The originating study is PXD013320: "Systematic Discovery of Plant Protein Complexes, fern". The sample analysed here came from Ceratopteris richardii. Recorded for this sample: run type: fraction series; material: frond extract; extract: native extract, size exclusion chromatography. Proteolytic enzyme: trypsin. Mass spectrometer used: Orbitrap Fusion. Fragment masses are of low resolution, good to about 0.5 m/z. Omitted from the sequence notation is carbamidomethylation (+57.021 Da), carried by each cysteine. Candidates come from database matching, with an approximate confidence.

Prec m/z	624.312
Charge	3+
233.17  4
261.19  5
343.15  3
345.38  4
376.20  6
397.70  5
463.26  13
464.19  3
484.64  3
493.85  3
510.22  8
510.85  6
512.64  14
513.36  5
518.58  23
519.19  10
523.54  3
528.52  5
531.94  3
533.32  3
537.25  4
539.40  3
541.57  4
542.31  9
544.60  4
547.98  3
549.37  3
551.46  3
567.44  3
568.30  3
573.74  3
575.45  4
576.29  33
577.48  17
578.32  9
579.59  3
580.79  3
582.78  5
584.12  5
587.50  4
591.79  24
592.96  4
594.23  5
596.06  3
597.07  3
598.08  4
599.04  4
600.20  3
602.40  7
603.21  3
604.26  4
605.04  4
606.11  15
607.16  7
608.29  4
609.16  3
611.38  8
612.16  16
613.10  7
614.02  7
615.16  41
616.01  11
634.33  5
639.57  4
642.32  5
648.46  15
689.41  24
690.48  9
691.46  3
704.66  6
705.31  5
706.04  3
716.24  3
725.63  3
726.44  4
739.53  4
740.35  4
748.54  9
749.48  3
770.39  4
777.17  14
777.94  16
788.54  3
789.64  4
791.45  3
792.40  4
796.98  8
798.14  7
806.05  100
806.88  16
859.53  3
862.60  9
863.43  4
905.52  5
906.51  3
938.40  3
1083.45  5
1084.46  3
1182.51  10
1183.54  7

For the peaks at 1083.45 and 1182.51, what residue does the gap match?
Observed difference: 99.06. Matching residue: valine (V). Residue mass: 99.07.

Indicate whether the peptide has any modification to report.
Negative.

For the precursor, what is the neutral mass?
Neutral mass = 3 × (m/z − 1.00728) = 1869.914 Da.

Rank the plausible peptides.
- FLDEHPGGDDVILSATGK	0.90
- FLDDHPGGDEVLLSATGK	0.05
Another sequence also explains some of the peaks.

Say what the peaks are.
233.17 a2, 261.19 b2, 463.26 y5, 464.19 y5 M+1, 510.22 y10++, 542.31 b10++, 576.29 y6, 591.79 b11++, 615.16 y13++, 642.32 b5, 648.46 b12++, 689.41 y7, 690.48 y7 M+1, 748.54 y15++ or b14++, 788.54 y8, 806.05 y16++, 862.60 y17++, 1083.45 b10, 1084.46 b10 M+1, 1182.51 b11, 1183.54 b11 M+1